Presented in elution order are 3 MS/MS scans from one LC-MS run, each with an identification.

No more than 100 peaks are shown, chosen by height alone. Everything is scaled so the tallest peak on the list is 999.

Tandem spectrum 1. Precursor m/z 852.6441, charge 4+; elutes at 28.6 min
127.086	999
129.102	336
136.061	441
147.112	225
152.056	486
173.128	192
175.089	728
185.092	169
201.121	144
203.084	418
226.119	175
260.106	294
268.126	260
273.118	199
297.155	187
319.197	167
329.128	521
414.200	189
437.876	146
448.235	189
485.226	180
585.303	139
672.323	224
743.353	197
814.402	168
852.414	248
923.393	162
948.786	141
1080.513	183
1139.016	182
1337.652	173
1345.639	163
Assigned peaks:
147.112: y1+ +K
319.197: y3+ +TA
448.235: y4+ +E
585.303: y5+ +H
672.323: y6+ +S
743.353: y7+ +A
814.402: y8+ +A
1080.513: y10+ +EH
1139.016: y22++
1345.639: y26++
203.084: b2+ +AM
260.106: b3+ +G
129.102: y1-H2O+
201.121: y2-NH3+
329.128: b4-H2O+
175.089: a2+
185.092: int(PS)
273.118: int(TGN)
414.200: int(PSTQ)
Match: AMGSVTGNPSTQAEGESTHTQGKAEHAASHETAK (prob. 90%)
Precursor error: +0.9 ppm; Matched intensity: 56%; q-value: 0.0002

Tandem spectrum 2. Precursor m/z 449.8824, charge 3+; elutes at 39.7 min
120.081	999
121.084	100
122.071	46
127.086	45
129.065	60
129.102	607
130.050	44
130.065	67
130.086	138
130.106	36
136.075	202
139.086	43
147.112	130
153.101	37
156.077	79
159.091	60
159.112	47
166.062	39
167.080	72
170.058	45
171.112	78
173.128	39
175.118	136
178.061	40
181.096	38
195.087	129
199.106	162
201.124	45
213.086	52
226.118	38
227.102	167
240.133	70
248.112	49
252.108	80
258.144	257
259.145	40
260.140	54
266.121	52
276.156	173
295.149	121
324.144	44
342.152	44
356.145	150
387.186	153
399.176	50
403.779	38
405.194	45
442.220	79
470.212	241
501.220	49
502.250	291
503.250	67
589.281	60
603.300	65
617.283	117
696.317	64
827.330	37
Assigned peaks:
147.112: y1+ +K
276.156: y2+ +E
405.194: y3+ +E
502.250: y4+ +P
603.300: y5+ +T
342.152: b3+ +FGH
399.176: b4+ +G
470.212: b5+ +A
617.283: b6+ +F
129.102: y1-H2O+
130.086: y1-NH3+
258.144: y2-H2O+
387.186: y3-H2O+
324.144: b3-H2O+
442.220: a5+
129.065: int(GA)
171.112: int(TP-CO)
181.096: int(TP-H2O)
195.087: int(GH)
199.106: int(TP)
227.102: int(PE)
252.108: int(GHG)
356.145: int(PEE)
120.081: immonium F
121.084: immonium F M+1
259.145: y2-H2O+ M+1
503.250: y4+ M+1
Match: FGHGAFQTPEEK (prob. 99%)
Precursor error: -0.1 ppm; Matched intensity: 71%; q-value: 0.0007

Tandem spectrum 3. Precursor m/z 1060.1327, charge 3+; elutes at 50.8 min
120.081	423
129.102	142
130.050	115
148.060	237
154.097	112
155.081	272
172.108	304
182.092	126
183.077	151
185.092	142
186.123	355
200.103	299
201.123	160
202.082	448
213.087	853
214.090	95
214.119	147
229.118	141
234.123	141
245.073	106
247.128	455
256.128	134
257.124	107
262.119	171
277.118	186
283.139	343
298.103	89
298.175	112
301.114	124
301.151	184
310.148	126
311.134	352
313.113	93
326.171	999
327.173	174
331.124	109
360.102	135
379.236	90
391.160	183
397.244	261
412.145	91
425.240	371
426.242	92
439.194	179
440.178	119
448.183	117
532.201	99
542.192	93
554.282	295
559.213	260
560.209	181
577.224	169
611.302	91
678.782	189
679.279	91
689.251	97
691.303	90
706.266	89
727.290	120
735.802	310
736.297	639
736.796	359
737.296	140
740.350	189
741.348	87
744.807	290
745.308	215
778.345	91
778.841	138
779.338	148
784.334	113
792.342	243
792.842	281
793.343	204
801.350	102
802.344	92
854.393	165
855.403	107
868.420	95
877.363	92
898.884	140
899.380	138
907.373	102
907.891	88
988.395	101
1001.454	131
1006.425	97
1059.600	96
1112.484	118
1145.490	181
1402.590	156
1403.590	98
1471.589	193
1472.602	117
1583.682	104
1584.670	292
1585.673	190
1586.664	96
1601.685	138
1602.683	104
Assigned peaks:
148.060: y1+ +E
247.128: y2+ +V
200.103: b2+ +QA
257.124: b3+ +G
744.807: b14++
1601.685: b15+ +I
801.350: b15++
130.050: y1-H2O+
229.118: y2-H2O+
182.092: b2-H2O+
183.077: b2-NH3+
310.148: b4-H2O+
311.134: b4-NH3+
439.194: b5-H2O+
440.178: b5-NH3+
868.420: b9-NH3+
1112.484: b11-NH3+
678.782: b13-NH3++
1471.589: b14-NH3+
735.802: b14-H2O++
736.297: b14-NH3++
1583.682: b15-H2O+
1584.670: b15-NH3+
792.342: b15-H2O++
792.842: b15-NH3++
898.884: b17-NH3++
172.108: a2+
283.139: int(SNV-H2O)
301.114: int(GEN)
301.151: int(SNV)
313.113: int(ESN-H2O)
326.171: int(DIP)
331.124: int(ESN)
360.102: int(DED)
391.160: int(ENF)
425.240: int(PDLV)
448.183: int(GENF)
554.282: int(PDLVE)
611.302: int(PDLVEG)
120.081: immonium F
327.173: int(DIP) M+1
426.242: int(PDLV) M+1
679.279: b13-NH3++ M+1
736.796: b14-NH3++ M+1
737.296: b14-NH3++ M+2
745.308: b14++ M+1
793.343: b15-NH3++ M+1
899.380: b17-NH3++ M+1
1472.602: b14-NH3+ M+1
1585.673: b15-NH3+ M+1
1586.664: b15-NH3+ M+2
1602.683: b15+ M+1
Match: QAGAEGKKDEDEDDIPDLVEGENFESNVE (prob. 90%)
Precursor error: +0.5 ppm; Matched intensity: 60%; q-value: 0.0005

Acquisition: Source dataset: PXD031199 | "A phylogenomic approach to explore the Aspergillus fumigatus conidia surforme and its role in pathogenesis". Protease used: trypsin. Note that the instrument was Q Exactive HF.